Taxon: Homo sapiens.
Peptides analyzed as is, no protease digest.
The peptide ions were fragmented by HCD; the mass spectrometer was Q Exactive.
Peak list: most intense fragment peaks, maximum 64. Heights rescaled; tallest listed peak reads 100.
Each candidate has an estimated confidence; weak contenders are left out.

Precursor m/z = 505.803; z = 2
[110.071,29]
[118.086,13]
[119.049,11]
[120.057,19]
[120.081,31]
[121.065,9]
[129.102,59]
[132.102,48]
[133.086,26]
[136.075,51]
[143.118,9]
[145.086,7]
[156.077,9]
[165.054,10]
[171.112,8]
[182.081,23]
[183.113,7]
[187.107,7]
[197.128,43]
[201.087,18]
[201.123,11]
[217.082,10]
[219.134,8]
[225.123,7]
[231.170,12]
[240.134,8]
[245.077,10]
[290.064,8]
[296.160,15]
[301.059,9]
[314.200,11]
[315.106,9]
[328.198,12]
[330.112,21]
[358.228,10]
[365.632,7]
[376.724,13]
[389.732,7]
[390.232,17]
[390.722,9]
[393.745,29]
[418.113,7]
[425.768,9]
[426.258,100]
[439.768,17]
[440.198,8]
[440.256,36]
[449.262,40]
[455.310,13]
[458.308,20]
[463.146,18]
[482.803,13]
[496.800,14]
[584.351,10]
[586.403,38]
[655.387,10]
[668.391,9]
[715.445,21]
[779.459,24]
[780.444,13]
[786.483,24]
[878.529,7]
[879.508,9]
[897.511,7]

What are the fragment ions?
132.102 = y1, 231.170 = y2, 458.308 = y4, 586.403 = y5, 715.445 = y6, 358.228 = y6 2+, 786.483 = y7, 393.745 = y7 2+, 225.123 = b2, 296.160 = b3, 390.722 = b7 2+, 879.508 = b8, 440.256 = b8 2+, 197.128 = a2, 496.800 = prec-H2O 2+, 455.310 = int. KRAV

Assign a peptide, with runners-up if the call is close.
[-17.0265]-QIAEKRAVL
Match confidence: high
Other candidates: none close

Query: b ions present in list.
b2, b3, b7 and b8.

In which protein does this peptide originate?
Immunoglobulin superfamily member 8 (IGSF8, Q969P0), residues 285 to 293.

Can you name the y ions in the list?
y1, y2, y4, y5, y6 and y7.